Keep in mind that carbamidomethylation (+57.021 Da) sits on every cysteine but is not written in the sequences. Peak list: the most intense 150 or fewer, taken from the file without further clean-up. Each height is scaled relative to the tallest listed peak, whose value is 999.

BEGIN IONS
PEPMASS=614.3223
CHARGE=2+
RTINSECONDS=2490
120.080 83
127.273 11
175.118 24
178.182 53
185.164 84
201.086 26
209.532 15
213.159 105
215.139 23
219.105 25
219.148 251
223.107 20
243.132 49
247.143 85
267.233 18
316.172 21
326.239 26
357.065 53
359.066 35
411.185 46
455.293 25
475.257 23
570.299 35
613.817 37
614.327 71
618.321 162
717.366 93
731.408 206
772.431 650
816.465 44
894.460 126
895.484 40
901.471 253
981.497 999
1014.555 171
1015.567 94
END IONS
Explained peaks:
175.118	y1
618.321	y5
731.408	y6
894.460	y7
981.497	y8
247.143	b2
219.148	a2
215.139	IT internal
120.080	immonium F
ID: FVSYITENVR
Posterior probability: 0.99
Competing matches: -
Modifications: none; Chemical formula: C56H86N14O17; Monoisotopic mass: 1226.6295 Da; Precursor mass error: +0.4 ppm; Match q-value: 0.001; Measured neutral mass: 1226.630 Da; Stretches of unproven order: F1-V2, T6-V9

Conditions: Species of origin: Drosophila melanogaster. The sample: strain: S2 cells; material: nuclear extract; extract: immunoprecipitation eluate. Digestion protease: trypsin. What were the spectra measured on? Orbitrap Fusion Lumos.